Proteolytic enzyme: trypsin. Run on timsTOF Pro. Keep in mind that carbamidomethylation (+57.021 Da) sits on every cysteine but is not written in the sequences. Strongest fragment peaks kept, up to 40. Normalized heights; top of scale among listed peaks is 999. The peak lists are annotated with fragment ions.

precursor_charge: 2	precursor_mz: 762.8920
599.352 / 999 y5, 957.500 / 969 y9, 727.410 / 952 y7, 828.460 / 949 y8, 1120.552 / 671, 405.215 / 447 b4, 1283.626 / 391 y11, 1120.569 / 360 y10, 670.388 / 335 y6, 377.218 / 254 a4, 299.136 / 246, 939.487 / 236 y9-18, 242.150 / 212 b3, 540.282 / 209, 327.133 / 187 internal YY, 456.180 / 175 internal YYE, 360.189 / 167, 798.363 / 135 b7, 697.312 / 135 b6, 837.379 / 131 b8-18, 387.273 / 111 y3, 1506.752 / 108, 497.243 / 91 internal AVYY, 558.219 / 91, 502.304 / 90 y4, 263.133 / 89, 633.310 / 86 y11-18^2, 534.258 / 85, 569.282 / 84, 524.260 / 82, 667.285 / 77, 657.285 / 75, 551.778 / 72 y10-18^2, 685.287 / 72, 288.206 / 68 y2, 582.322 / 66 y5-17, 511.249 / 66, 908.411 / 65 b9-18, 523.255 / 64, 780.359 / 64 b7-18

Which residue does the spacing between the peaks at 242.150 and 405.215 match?
A difference of 163.065 is observed; it matches tyrosine (Y), residue mass 163.063.

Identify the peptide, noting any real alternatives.
AAVYYETGAPDVLR (confidence 0.99)